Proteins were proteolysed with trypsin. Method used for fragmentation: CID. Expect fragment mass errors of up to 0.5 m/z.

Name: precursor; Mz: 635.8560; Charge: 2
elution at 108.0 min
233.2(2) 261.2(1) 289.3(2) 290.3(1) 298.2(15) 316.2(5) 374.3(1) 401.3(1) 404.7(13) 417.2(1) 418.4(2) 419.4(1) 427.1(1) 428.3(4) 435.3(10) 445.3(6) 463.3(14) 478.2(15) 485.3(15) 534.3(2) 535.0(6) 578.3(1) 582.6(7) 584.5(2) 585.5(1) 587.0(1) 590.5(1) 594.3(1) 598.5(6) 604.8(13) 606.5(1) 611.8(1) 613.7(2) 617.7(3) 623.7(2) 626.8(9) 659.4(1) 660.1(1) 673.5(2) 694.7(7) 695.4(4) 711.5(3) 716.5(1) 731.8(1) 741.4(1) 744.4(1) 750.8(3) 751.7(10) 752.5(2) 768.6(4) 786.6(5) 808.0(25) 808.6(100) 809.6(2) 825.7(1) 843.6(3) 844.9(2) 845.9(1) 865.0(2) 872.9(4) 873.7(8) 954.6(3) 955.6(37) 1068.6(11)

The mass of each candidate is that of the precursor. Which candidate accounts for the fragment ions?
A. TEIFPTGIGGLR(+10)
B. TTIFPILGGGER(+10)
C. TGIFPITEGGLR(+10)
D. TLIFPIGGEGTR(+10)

B
Per candidate, the matched b and y ions number 3 for A, 16 for B, 4 for C and 1 for D.

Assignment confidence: confident
Identified fragments: y4+ = 428.3, y5+ = 485.3, y6+ = 598.5, y7+ = 711.5, y8+ = 808.6, y8++ = 404.7, y9+ = 955.6, y9++ = 478.2, y10++ = 535.0, b3+ = 316.2, b4+ = 463.3, b7+ = 786.6, b8+ = 843.6, b3-H2O+ = 298.2, b4-H2O+ = 445.3, b7-H2O+ = 768.6, a4+ = 435.3, y10+ or b11-H2O+ = 1068.6, prec-H2O++ = 626.8, y8+ iso1 = 809.6